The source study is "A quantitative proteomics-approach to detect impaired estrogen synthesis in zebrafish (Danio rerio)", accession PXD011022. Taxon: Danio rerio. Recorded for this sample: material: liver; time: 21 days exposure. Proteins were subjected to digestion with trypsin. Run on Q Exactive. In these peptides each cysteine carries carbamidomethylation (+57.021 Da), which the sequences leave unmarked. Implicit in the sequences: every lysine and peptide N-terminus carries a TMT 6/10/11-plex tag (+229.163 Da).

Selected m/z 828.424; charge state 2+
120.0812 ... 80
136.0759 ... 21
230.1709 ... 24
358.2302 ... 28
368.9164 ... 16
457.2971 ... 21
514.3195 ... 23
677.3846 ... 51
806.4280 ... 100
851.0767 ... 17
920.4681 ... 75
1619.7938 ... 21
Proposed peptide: QVGYENAGTVEFL [99%]
Modified residues: only the fixed ones; Explained intensity: 89%; Backbone bonds with an ion: 6 of 12; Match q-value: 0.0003; Stretches of unproven order: A7-L13
Assigned peaks:
mz,ion
120.0812,Imm-F
136.0759,Imm-Y
230.1709,whole tag
358.2302,b(1)
457.2971,b(2)
514.3195,b(3)
677.3846,b(4)
806.4280,b(5)
920.4681,b(6)